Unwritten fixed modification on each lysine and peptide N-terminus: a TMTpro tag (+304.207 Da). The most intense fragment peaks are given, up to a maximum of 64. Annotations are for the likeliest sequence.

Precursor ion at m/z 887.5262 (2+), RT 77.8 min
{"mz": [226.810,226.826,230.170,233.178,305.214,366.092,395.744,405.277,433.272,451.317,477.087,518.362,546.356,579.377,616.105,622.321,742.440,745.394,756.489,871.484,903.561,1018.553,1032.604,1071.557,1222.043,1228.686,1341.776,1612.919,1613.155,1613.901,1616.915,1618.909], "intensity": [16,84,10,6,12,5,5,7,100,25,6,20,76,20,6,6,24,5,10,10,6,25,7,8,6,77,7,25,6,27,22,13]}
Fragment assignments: y1+ +K (451.317); y2+ +Q (579.377); y3+ +Y (742.440); y4+ +E (871.484); y5+ +F (1018.553); y7+ +PI (1228.686); y8+ +I (1341.776); b1+ +Q (433.272); b2+ +I (546.356); b4+ +PI (756.489); b5+ +F (903.561); b6+ +E (1032.604); a1+ (405.277); a2+ (518.362); whole tag (305.214)
Candidate: QIPIFEYQK, probability 99%
Formula: C72[13C]14H134N14[15N]4O21
Calculated monoisotopic mass: 1773.0322 Da
Bonds covered: 7 of 8
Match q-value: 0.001
Protein match: Cardiolipin synthetase (Bd2389, Q6MKJ9)
Location: 287-295

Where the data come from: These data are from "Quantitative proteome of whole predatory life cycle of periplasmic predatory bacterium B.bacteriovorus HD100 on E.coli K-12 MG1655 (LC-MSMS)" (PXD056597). The analysed material came from Bdellovibrio bacteriovorus HD100. Recorded for this sample: strain: HD100 and K-12 MG1655; material: cell pellet; genotype: wild type; medium: Ca/HEPES buffer. Enzyme used for proteolysis: trypsin. The mass spectrometer used for acquisition was Orbitrap Fusion Lumos.